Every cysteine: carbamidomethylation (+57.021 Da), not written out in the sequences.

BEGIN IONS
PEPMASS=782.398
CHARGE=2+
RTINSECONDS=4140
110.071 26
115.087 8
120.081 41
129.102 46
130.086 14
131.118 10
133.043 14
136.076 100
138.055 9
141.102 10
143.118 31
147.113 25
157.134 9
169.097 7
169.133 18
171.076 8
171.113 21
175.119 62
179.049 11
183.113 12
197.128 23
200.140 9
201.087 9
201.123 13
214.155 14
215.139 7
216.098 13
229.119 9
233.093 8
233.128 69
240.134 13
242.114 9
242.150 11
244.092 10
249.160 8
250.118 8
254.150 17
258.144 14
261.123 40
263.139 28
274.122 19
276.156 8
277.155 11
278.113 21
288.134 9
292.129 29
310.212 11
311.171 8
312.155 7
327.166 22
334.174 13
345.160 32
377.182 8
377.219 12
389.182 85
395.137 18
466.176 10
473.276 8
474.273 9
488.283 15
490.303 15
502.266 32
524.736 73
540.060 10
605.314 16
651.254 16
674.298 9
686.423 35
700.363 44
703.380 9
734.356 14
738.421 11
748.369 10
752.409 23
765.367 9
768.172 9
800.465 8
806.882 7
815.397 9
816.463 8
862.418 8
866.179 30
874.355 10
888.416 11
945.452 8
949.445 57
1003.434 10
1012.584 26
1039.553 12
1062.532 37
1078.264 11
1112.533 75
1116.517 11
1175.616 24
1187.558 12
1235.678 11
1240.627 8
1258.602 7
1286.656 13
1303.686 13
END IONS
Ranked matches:
  PYQLISQESEIEK	0.99
Explained intensity: 32%; Bond coverage: 9 of 12; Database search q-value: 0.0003; Protein: Excitatory amino acid transporter 1 (SLC1A3, P46411); Position in protein: 522-534; Protein's organism: Bos taurus
Peak assignments: 147.113 (y1) | 276.156 (y2) | 605.314 (y5) | 734.356 (y6) | 862.418 (y7) | 949.445 (y8) | 1062.532 (y9) | 1175.616 (y10) | 261.123 (b2) | 389.182 (b3) | 502.266 (b4) | 129.102 (y1-H2O) | 130.086 (y1-NH3) | 258.144 (y2-H2O) | 1286.656 (y11-NH3) | 233.128 (a2) | 474.273 (a4) | 136.076 (Imm-Y)

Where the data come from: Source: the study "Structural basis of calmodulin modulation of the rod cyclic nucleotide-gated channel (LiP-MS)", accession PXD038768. Sample: Bos taurus. Rod outer segments in LiP buffer, calmodulin titration, 5 min proteinase K or water, boiled, deoxycholate, TCEP/iodoacetamide, trypsin/Lys-C, C18 cleanup; Easy-nLC 1200 C18 120 min gradient, Orbitrap Exploris 480, 41-window DIA; pooled DDA for library. Conditions of this sample: material: rod outer segment membranes. The digestion used trypsin. Spectra were recorded on Orbitrap Exploris 480 using HCD fragmentation.